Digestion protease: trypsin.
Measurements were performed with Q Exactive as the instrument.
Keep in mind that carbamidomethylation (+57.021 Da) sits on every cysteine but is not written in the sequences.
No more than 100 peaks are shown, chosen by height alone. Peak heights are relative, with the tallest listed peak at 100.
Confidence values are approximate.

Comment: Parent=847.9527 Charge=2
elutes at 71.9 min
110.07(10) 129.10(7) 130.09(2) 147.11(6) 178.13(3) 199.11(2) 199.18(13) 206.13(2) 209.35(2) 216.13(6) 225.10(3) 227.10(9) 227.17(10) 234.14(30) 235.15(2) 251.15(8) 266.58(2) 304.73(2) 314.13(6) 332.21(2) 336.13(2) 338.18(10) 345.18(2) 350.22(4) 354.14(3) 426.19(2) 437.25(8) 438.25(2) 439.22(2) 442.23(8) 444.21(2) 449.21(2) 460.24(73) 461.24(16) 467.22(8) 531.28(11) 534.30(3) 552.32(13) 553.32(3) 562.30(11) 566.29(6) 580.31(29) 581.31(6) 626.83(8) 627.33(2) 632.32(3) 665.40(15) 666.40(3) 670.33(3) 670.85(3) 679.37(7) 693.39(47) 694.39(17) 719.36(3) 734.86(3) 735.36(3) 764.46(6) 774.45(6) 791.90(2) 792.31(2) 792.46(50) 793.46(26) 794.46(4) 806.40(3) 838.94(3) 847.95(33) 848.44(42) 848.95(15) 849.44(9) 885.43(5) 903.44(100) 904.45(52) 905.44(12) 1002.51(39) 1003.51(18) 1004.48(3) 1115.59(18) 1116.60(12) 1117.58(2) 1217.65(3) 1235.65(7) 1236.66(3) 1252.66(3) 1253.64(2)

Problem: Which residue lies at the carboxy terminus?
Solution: Lysine, written K.

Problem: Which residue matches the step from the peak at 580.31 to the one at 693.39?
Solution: Observed 113.08, residue mass 113.08, matched to leucine or isoleucine (L/I).

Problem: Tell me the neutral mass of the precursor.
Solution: Computed: 1693.891 Da. Method: (m/z − 1.00728) × 2.

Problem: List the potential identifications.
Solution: LLESHLVPSSTAPESK
Estimated confidence: 99%

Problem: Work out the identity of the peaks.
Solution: 110.07 (imm H), 129.10 (y(1)-H2O), 130.09 (y(1)-NH3), 147.11 (y(1)), 199.11 (internal PE-CO), 199.18 (a(2)), 216.13 (y(2)-H2O), 225.10 (internal SH), 227.10 (internal PE), 227.17 (b(2)), 234.14 (y(2)), 235.15 (y(2)+i), 251.15 (internal HL), 314.13 (internal PES), 338.18 (internal SHL), 345.18 (y(3)-H2O), 350.22 (internal HLV), 354.14 (internal ESH), 437.25 (internal SHLV), 438.25 (internal SHLV+i), 442.23 (y(4)-H2O), 444.21 (internal PSSTA), 460.24 (y(4)), 461.24 (y(4)+i), 467.22 (internal LESH), 531.28 (y(5)), 552.32 (a(5)), 553.32 (a(5)+i), 562.30 (b(5)-H2O), 580.31 (b(5)), 581.31 (b(5)+i), 626.83 (y(12)^2), 627.33 (y(12)^2+i), 632.32 (y(6)), 665.40 (a(6)), 666.40 (a(6)+i), 693.39 (b(6)), 694.39 (b(6)+i), 719.36 (y(7)), 734.86 (y(14)^2), 735.36 (y(14)^2+i), 774.45 (b(7)-H2O), 792.46 (b(7)), 793.46 (b(7)+i), 806.40 (y(8)), 838.94 (precursor-H2O^2), 847.95 (precursor^2), 885.43 (y(9)-H2O), 903.44 (y(9)), 904.45 (y(9)+i), 1002.51 (y(10)), 1003.51 (y(10)+i), 1115.59 (y(11)), 1116.60 (y(11)+i), 1217.65 (b(12)-H2O), 1235.65 (b(12)), 1236.66 (b(12)+i), 1252.66 (y(12))

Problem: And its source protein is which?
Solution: 14-3-3 protein (SHCRBa_121_P14_F_240, A0A059Q1L8, Saccharum hybrid), residues 109 to 124.

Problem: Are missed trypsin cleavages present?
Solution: No, none.